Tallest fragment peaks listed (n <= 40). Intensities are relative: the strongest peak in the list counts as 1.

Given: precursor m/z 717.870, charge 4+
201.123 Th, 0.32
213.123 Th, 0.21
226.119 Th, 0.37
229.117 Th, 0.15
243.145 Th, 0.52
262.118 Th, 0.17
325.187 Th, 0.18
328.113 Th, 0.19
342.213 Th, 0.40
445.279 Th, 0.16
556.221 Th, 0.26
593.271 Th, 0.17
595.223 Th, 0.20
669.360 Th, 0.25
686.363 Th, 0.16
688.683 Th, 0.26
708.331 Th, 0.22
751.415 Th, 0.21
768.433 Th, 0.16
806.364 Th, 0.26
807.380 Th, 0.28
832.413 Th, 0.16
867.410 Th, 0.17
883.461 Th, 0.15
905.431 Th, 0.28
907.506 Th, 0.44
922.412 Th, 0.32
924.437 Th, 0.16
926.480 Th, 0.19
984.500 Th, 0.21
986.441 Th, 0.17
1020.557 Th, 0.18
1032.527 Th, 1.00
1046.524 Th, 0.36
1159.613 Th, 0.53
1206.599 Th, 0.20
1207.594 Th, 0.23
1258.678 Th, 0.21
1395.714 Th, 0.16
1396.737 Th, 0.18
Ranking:
1. (+43.01)-AKVFNTTPDDLDLHVIYDVSHNIAK | 99%
Elemental formula: C128H198N34O41
Theoretical neutral mass: 2867.4454 Da
Backbone bonds with an ion: 11 of 24
Taxon: Homo sapiens
Ions assigned: 201.123 = y2-NH3, 226.119 = b2-NH3, 229.117 = internal DL, 243.145 = b2, 262.118 = internal FN, 325.187 = b3-NH3, 328.113 = internal PDD, 342.213 = b3, 445.279 = y4, 556.221 = internal PDDLD, 669.360 = y6, 686.363 = b6-H2O, 688.683 = y18³⁺, 751.415 = y7-NH3, 768.433 = y7, 883.461 = y8, 926.480 = y16²⁺, 984.500 = b17-H2O²⁺, 1032.527 = y18²⁺, 1046.524 = y9, 1159.613 = y10, 1258.678 = y11

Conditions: The sample under study is from Homo sapiens. Experimental condition: strain: LoVo. Fragmented by HCD.